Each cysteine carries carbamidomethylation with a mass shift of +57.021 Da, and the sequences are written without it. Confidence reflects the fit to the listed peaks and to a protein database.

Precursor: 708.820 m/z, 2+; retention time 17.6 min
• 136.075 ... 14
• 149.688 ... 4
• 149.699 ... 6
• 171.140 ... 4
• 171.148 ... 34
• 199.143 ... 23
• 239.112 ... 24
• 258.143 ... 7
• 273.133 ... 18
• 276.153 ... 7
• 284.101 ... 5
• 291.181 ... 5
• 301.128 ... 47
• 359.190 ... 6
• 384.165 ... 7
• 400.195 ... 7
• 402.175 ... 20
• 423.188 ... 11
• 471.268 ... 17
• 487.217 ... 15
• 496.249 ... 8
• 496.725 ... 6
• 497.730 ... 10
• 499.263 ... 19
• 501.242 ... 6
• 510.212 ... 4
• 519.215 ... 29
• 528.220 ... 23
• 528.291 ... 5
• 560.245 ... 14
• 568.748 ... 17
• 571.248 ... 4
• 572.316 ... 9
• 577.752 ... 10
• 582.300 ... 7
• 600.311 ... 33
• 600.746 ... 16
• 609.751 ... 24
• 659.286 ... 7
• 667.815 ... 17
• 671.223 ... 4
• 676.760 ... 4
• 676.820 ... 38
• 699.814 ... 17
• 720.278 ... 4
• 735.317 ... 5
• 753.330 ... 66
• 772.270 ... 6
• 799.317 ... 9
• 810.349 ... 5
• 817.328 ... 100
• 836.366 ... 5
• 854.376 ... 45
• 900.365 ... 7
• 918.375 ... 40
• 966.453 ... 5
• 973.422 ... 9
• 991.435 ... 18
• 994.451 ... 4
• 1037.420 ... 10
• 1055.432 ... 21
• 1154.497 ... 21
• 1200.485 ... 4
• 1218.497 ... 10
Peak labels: 276.153 is y2, 423.188 is y3, 560.245 is y4, 720.278 is y5, 817.328 is y6, 918.375 is y7, 1055.432 is y8, 528.220 is y8²⁺, 1218.497 is y9, 609.751 is y9²⁺, 659.286 is y10²⁺, 199.143 is b2, 499.263 is b4, 600.311 is b5, 994.451 is b8, 497.730 is b8²⁺, 571.248 is b9²⁺, 258.143 is y2-H2O, 359.190 is y3-CH4SO, 496.249 is y4-CH4SO, 753.330 is y6-CH4SO, 799.317 is y6-H2O, 854.376 is y7-CH4SO, 900.365 is y7-H2O, 991.435 is y8-CH4SO, 1037.420 is y8-H2O, 519.215 is y8-H2O²⁺, 1154.497 is y9-CH4SO, 1200.485 is y9-H2O, 577.752 is y9-CH4SO²⁺, 600.746 is y9-H2O²⁺, 582.300 is b5-H2O, 171.148 is a2, 471.268 is a4, 572.316 is a5, 966.453 is a8, 676.820 is precursor-CH4SO²⁺, 699.814 is precursor-H2O²⁺, 239.112 is internal HT, 273.133 is internal YH-CO, 301.128 is internal YH, 384.165 is internal YHT-H2O, 400.195 is internal VYH, 402.175 is internal YHT, 501.242 is internal VYHT, 671.223 is internal PCHM[Oxidation]E, 136.075 is Imm-Y
Proposed peptide: VVYHTPCHM[Oxidation]EK (confident)
PTMs: oxidation on M9
Share of listed intensity explained: 88%
Neutral mass: 1415.625 Da

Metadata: The protein sample was treated with trypsin for digestion. Instrument and fragmentation method: Orbitrap Fusion Lumos, HCD.